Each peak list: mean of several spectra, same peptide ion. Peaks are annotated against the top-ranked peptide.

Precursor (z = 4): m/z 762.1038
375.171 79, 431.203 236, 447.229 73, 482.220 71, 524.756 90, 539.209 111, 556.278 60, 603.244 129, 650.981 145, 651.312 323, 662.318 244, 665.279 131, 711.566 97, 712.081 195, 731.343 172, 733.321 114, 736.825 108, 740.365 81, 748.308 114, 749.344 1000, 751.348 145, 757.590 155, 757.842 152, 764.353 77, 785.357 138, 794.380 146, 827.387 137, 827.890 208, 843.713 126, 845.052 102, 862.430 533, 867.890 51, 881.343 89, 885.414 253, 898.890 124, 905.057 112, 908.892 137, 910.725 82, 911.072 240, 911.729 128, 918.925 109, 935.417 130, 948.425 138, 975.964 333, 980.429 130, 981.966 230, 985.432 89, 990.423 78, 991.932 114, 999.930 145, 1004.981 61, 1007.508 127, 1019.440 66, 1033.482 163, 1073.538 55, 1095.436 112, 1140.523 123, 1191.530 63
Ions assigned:
ion	m/z
y3	447.23
y5	662.32
y6	749.34
y6^2+	375.17
y7	862.43
y8^2+	524.76
y13^2+	827.39
y16^2+	975.96
y16^3+	650.98
y17^2+	1033.48
y19^2+	1140.52
y20^3+	794.38
y23^3+	910.73
y24^3+	948.43
y24^4+	711.57
y25^4+	736.83
b4	431.20
b6	665.28
b8	881.34
b9	980.43
b10	1095.44
y6-18	731.34
y14-18^2+	867.89
y15-17^2+	918.93
b7-18	748.31
b17-18^2+	908.89
b18-18^2+	990.42
precursor-18^4+	757.59
precursor-17^4+	757.84
y16^3+ 13C	651.31
y13^2+ 13C	827.89
y23^3+ 13C	911.07
Top hit: TTLDSM(ox)TDVDPTVHASFYWISSQYHK
How sure: very high
Alternative assignments: nothing close
Monoisotopic mass: 3044.3862 Da; Matched intensity: 66%; Bond coverage: 15 of 25; Order not fixed by the main ion series: S5-M6, P11-V13, H14-Y18, S22-Q23, Y24-K26

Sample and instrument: Sample from Zea mays. Spectra were acquired by CID fragmentation.